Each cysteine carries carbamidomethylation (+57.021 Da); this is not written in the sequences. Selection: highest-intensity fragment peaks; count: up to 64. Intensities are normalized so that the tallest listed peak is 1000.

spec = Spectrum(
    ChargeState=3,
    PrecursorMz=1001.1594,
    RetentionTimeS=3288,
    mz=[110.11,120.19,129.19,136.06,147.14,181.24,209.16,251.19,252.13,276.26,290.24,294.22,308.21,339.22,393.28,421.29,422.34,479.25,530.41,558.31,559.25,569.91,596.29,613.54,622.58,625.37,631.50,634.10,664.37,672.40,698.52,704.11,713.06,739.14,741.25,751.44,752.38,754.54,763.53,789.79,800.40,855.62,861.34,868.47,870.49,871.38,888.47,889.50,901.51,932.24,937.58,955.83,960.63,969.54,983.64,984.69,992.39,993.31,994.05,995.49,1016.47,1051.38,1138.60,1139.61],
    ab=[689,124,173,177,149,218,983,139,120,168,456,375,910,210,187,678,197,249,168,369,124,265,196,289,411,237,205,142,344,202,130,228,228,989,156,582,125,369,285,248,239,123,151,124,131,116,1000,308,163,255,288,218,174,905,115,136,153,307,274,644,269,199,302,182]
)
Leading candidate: HAVIHNQTN[Deamidated]GSTYTPLQHIHSGQGQFK, probability 0.95
Modifications: deamidation on N9; Mass error: -0.9 ppm; Share of listed intensity explained: 70%; Bonds covered: 19 of 26; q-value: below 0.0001
Peaks accounted for:
ion	m/z
y1	147.14
y2	294.22
y4	479.25
y6	664.37
y7	751.44
y8	888.47
y10	1138.60
y10++	569.91
y11++	634.10
y13++	739.14
y14++	789.79
y18++	993.31
y19++	1051.38
b2	209.16
b3	308.21
b4	421.29
b5	558.31
b6	672.40
b7	800.40
b8	901.51
b9	1016.47
b12++	631.50
b13++	713.06
b14++	763.53
b16++	868.47
y1-H2O	129.19
y2-H2O	276.26
y8-H2O	870.49
b14-H2O++	754.54
a2	181.24
a4	393.28
p-H2O+++	995.49
imm. H	110.11
imm. F	120.19
imm. Y	136.06
b5 isotope	559.25
y7 isotope	752.38
y8 isotope	889.50
y10 isotope	1139.61

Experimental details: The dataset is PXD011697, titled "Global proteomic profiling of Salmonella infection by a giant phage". The sample: organism: Salmonella enterica serovar Typhimurium; material: cells; medium: M9CA medium with glucose. Digestion of the proteins employed trypsin. Mass spectrometer: Orbitrap Fusion Lumos. Fragment tolerance: 0.5 m/z.